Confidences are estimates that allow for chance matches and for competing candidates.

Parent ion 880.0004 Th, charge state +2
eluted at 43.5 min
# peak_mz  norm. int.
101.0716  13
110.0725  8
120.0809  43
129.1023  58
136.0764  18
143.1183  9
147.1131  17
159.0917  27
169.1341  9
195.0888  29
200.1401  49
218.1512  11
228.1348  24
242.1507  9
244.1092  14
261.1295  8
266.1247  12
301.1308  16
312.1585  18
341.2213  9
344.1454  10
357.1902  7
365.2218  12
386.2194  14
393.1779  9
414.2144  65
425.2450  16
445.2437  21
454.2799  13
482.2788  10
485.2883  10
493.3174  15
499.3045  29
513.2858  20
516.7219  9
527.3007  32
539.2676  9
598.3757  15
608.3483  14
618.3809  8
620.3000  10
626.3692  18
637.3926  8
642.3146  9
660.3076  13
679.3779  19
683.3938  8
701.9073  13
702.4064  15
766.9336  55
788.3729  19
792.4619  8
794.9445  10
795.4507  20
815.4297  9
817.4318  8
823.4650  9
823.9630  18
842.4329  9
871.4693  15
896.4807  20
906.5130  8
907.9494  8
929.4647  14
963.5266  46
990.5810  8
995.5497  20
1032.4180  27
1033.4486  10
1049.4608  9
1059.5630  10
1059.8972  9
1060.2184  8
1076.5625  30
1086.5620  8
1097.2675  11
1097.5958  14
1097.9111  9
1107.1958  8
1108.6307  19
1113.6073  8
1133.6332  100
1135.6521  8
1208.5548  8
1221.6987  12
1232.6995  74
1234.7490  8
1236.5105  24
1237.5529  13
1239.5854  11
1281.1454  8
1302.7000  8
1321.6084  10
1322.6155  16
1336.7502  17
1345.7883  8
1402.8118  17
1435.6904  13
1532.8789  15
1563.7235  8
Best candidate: IGWGIVGLGNIADKFAK
Est. probability: 0.99
Mods: none | Elemental formula: C83H131N21O21 | Precursor mass error: +1.9 ppm | Share of listed intensity explained: 48% | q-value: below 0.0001 | Protein: Trans-1,2-dihydrobenzene-1,2-diol dehydrogenase (Celly_2701, F0RAF5) | Residues: 5-21 | Organism: Cellulophaga lytica | Order not fixed by the main ion series: none
Marked peaks: y11 (1133.63) | y12 (1232.70) | b4 (414.21) | y1-H2O (129.10) | y2-H2O (200.14) | y9 (963.53) | imm. F (120.08) | b5 (527.30) | a5 (499.30) | imm. W (159.09) | y8-NH3++ (445.24) | y6 (679.38) | b6 (626.37) | y16++ isotope (823.96) | y14 (1402.81) | y1 (147.11) | int. GWG (301.13) | y4 (493.32) | a6 (598.38) | y14++ isotope (702.41) | y5 (608.35) | a4 (386.22) | y14++ (701.91) | y3 (365.22) | y2 (218.15) | y15++ (794.94) | y16++ (823.47) | a2 (143.12) | y13 (1345.79) | y8 (906.51) | b7 (683.39) | y7 (792.46) | b3 (357.19)
Probably mixed in: NLPVDLLVYDLETKK/2 at m/z 880.50, with b2 (228.13) | y5 (618.38) | y7 (896.48) | y8 (995.55) | y9 (1108.63)

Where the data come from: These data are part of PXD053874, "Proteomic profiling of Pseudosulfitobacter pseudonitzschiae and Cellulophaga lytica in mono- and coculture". Species listed for the study: Cellulophaga lytica and Pseudosulfitobacter pseudonitzschiae. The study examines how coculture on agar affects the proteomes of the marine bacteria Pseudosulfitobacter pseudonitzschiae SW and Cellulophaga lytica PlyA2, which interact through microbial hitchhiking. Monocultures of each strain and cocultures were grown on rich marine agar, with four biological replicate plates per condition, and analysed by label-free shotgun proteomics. Enzyme used for proteolysis: trypsin. Mass spectrometer Orbitrap Exploris 480, fragmentation HCD.